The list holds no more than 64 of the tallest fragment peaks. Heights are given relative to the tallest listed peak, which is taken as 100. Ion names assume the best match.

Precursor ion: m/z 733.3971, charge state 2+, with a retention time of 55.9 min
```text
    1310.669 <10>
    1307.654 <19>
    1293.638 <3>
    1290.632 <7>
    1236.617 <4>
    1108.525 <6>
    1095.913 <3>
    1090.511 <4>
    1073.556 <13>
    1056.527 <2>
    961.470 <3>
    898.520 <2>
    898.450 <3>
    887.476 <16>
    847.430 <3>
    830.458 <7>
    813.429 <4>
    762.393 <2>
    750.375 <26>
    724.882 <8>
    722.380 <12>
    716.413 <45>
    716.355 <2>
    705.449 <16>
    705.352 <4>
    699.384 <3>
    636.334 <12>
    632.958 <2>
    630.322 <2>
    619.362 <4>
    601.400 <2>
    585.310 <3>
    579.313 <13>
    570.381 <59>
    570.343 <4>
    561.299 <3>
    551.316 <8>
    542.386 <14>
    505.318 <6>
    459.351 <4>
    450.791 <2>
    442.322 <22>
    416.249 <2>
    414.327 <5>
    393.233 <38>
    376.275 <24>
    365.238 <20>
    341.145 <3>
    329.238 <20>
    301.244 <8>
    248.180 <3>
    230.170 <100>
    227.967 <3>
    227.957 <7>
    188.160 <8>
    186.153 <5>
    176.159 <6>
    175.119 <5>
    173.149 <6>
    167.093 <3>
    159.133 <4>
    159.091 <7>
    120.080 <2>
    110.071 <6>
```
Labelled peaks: 159.091 immonium W, 230.170 cleaved tag, 341.145 internal PNE, 365.238 a1, 376.275 y1, 393.233 b1, 505.318 y2, 551.316 a2, 561.299 b2-H2O, 579.313 b2, 619.362 y3, 636.334 b3, 699.384 y4-NH3, 716.413 y4, 722.380 a4, 724.882 prec-NH3^2+, 750.375 b4, 813.429 y5-NH3, 830.458 y5, 847.430 b5, 887.476 y6, 961.470 b6, 1056.527 y7-NH3, 1073.556 y7, 1090.511 b7
Matches:
* [TMT6plex]-YWGNPNEK[TMT6plex]: 99%
PTMs: a TMT 6/10/11-plex tag on the N-terminus and a TMT 6/10/11-plex tag on K8 | Molecular formula: C62[13C]8H102N14[15N]2O18 | Intensity explained: 57% | Source protein: Laminin subunit beta-1 (LanB1, P11046) | Residues: 1131-1138 | Neutral mass: 1464.780 Da | Peptide ends: one end was not made by the enzyme | Order not fixed by the main ion series: none

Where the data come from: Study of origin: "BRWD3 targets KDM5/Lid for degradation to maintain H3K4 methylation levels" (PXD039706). Sample source (organism): Drosophila melanogaster. Sample conditions: material: embryos; time: 18-24 h after egg laying; extract: anti-HA immunoprecipitation; mixed conditions: BRWD3-HA IP and Oregon-R control IP, 3 replicates each. Peptides were generated by digestion with trypsin. The fragmentation method was HCD, and the measurements were made on Orbitrap Fusion.